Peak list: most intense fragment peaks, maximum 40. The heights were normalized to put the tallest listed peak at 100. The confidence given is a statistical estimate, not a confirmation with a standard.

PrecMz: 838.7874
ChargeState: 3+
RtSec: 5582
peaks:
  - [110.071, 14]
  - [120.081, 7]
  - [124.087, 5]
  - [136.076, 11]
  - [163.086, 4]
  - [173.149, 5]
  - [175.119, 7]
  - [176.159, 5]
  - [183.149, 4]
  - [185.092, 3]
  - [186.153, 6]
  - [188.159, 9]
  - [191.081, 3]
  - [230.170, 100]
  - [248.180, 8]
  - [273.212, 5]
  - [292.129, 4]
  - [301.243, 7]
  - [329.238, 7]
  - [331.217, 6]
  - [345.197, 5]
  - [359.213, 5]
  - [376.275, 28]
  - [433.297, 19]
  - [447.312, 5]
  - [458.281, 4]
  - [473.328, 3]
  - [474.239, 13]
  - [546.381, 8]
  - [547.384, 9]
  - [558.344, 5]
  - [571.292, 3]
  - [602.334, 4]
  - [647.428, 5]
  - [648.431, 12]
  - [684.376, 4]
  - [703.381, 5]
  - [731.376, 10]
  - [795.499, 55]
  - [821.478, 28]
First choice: [TMT6plex]-VEGSEPSVTYYRLEEVAK[TMT6plex] [0.90]
Calculated monoisotopic mass: 2513.3419 Da; Precursor error: -0.6 ppm; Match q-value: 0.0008; Measured neutral mass: 2513.340 Da
Fragment assignments:
| m/z | ion |
|---|---|
| 230.170 | tag ion |
| 376.275 | y1+ |
| 136.076 | immonium Y |
| 731.376 | b5+ |
| 546.381 | y3+ |
| 301.243 | a1+ |
| 329.238 | b1+ |
| 447.312 | y2+ |
| 703.381 | a5+ |
| 458.281 | b2+ |
| 602.334 | b4+ |

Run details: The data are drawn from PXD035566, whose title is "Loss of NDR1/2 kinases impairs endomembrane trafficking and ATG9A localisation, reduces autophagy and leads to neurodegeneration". Derived from Mus musculus. Recorded for this sample: strain: C57BL/6J background; material: hippocampus; time: postnatal day 20; extract: total proteome (phospho-enrichment flow-through), high-pH reversed-phase fraction; tmt mix: 5 control and 5 Ndr1/2 double knockout hippocampi; fraction: high-pH fraction 4. Enzymatic digestion was performed using trypsin. How were the spectra acquired? On Orbitrap Eclipse, using HCD.